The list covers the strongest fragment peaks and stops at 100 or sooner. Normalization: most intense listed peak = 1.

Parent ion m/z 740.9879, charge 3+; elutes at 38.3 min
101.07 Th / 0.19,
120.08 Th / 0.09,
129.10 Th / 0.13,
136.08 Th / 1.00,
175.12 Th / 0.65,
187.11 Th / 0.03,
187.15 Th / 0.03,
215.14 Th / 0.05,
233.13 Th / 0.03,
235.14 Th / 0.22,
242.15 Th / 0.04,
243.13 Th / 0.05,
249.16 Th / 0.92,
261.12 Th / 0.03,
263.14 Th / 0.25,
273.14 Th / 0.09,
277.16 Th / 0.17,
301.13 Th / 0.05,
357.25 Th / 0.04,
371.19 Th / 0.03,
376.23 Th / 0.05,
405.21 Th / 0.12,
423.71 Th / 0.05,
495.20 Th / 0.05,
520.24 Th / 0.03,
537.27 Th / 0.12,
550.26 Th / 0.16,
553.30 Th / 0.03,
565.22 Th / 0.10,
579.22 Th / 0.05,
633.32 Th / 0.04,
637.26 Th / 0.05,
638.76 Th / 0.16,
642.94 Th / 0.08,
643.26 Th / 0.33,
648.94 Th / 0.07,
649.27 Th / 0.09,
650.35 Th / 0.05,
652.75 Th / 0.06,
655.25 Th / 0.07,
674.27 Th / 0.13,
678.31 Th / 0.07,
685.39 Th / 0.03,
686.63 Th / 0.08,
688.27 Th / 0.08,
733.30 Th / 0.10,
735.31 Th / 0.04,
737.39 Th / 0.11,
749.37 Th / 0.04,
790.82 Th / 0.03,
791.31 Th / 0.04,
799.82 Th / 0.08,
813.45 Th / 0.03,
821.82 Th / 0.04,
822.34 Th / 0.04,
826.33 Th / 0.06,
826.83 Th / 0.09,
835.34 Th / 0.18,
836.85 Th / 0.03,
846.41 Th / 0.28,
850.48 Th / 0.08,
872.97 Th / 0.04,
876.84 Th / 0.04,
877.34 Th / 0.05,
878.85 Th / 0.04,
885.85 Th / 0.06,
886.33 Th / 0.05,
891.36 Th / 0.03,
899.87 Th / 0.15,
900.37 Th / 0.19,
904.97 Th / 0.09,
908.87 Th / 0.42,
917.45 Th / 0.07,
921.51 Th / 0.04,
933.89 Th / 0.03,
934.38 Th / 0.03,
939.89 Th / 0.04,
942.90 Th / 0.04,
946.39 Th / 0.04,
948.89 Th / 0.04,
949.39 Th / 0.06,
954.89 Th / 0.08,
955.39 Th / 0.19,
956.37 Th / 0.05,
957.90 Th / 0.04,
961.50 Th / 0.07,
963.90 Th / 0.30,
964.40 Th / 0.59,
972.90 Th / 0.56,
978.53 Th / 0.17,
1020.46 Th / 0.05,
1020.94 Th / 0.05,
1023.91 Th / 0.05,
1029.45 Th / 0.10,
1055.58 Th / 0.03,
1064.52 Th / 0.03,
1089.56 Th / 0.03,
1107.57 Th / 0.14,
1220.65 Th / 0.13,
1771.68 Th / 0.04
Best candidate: YIQFADSMYFAPAQPYDR with a calcium ion in place of two protons (+37.947 Da); the site is not settled, very likely, 90%
Species: Methanococcus maripaludis | Neutral mass: 2219.942 Da
Explained peaks: 101.07 (imm. Q), 120.08 (imm. F), 136.08 (imm. Y), 175.12 (y1+), 233.13 (int. PY-CO), 242.15 (int. IQ), 249.16 (a2+), 261.12 (int. PY), 277.16 (b2+), 405.21 (b3+), 423.71 (y7++), 550.26 (y4+), 648.94 (y16+++), 649.27 (y16+++ M+1), 686.63 (y17+++), 735.31 (parent-NH3+++), 749.37 (y6+), 790.82 (y13-H2O++), 791.31 (y13-NH3++), 799.82 (y13++), 826.33 (y14-H2O++), 826.83 (y14-NH3++), 835.34 (y14++), 846.41 (y7+), 899.87 (y15-H2O++), 900.37 (y15-NH3++), 908.87 (y15++), 917.45 (y8+), 963.90 (y16-H2O++), 964.40 (y16-NH3++), 972.90 (y16++), 1020.94 (y17-NH3++), 1029.45 (y17++), 1064.52 (y9+)

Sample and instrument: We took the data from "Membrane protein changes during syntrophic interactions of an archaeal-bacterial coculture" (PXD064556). The study covers Nitratidesulfovibrio vulgaris str. Hildenborough and Methanococcus maripaludis S2. Sample conditions: treatment: monoculture; material: whole cells; medium: CCMA medium, anaerobic, 37 °C; time: stationary phase. Digested with trypsin. Measured on Orbitrap Exploris 480 (HCD).